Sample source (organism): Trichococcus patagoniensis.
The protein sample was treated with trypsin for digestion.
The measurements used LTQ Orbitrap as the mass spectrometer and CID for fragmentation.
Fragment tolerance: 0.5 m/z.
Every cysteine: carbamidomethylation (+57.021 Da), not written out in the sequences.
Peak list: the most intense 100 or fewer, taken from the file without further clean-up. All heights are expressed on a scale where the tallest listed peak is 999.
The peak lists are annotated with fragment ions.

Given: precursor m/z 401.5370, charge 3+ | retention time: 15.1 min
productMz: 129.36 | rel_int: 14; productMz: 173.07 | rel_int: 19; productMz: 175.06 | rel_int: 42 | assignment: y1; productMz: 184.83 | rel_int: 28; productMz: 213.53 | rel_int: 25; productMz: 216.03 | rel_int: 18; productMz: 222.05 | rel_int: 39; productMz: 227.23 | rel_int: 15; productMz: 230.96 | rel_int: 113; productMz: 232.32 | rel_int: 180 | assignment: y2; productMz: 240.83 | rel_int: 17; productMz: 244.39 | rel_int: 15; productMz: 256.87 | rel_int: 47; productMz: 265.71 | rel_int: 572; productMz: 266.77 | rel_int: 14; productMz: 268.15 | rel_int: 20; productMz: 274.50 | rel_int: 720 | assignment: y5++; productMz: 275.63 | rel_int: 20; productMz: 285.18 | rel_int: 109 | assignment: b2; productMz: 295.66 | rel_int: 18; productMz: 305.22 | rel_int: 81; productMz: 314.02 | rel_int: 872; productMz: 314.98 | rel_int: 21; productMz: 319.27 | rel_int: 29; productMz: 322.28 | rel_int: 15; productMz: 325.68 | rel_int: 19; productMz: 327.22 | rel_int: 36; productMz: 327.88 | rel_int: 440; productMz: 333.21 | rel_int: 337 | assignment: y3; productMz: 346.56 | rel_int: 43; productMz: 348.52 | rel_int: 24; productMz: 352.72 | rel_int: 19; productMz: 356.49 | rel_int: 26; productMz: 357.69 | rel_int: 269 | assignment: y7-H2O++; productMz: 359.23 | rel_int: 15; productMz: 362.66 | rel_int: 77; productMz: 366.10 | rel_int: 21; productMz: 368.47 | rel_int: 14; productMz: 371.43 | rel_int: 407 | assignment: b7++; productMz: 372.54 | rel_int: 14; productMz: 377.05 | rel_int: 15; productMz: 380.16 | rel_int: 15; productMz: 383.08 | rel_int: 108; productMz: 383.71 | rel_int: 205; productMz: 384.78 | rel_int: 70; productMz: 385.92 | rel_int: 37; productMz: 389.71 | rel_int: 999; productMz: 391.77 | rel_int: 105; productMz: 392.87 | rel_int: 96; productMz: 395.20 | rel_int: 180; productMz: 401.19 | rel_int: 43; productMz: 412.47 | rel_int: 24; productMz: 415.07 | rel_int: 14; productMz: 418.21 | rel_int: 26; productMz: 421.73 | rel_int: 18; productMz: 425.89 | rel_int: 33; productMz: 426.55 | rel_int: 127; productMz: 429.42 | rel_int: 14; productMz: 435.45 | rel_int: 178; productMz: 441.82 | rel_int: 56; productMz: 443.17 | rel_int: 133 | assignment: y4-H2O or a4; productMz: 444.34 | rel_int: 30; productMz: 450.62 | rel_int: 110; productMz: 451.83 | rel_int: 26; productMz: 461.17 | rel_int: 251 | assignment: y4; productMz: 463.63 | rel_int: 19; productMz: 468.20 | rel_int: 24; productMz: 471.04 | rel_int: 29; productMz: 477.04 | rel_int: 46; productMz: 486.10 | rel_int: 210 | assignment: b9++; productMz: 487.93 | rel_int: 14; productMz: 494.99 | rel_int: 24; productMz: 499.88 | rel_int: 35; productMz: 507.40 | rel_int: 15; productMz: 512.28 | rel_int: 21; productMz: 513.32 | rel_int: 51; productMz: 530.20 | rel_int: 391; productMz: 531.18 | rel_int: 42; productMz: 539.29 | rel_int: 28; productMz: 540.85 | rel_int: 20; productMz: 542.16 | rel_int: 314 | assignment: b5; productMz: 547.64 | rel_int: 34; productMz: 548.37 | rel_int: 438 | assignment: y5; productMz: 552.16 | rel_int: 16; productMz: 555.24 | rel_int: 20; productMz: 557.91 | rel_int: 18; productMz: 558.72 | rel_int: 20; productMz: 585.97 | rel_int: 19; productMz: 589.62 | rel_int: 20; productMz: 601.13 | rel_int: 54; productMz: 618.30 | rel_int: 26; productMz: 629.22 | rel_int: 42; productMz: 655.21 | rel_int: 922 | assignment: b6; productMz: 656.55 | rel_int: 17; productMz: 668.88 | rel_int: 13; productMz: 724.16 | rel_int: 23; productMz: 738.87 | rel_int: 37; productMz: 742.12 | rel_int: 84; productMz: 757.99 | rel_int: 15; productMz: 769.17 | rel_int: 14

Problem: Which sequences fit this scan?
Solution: FHADAISQTGR
ID confidence: 0.99
Other candidates: n/a

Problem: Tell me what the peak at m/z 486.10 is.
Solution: The peak at m/z 486.10 is the ion b9++, which here means the first 9 residues (FHADAISQT), charge 2+.